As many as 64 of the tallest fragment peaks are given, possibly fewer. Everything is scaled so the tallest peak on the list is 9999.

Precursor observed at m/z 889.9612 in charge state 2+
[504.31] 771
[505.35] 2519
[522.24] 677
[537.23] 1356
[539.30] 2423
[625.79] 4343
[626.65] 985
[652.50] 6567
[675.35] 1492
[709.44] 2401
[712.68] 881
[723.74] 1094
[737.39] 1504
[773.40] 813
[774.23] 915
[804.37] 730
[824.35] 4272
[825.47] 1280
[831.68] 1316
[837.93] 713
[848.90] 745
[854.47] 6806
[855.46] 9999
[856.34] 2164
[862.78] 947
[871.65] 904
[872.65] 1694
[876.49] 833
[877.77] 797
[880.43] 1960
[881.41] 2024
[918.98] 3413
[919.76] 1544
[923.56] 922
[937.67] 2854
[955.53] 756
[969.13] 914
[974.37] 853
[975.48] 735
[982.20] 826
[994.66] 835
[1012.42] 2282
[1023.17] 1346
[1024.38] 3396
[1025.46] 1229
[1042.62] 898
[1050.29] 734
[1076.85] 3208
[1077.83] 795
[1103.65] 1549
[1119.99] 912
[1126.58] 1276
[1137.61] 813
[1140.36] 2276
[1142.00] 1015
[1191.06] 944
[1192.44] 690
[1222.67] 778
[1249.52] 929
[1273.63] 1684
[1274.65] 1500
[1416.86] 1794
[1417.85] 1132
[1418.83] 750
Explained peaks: 537.23 = y4 | 737.39 = y6 or b7-H2O | 824.35 = y7 | 825.47 = y7 13C | 923.56 = y8 | 955.53 = b9 | 1024.38 = y9 | 1042.62 = b10 | 1137.61 = y10 | 1249.52 = y11-NH3
Hits:
#1 NIVSVEITVSAEDFQK (90%)
Mods: none | Calculated monoisotopic mass: 1777.9098 Da | Intensity explained: 14% | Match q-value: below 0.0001 | Taxon: Eubacterium limosum | Residues whose order the peaks leave open: N1-E6, A11-E12, D13-K16

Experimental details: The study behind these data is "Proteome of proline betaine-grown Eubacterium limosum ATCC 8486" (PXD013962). The specimen is from Eubacterium limosum. Sample details: strain: ATCC 8486; material: cells; medium: defined medium with 50 mM proline betaine; treatment: growth substrate proline betaine. Enzyme used for proteolysis: trypsin. Instrument of acquisition: Orbitrap Fusion. MS2 resolution: low (0.5 m/z tolerance).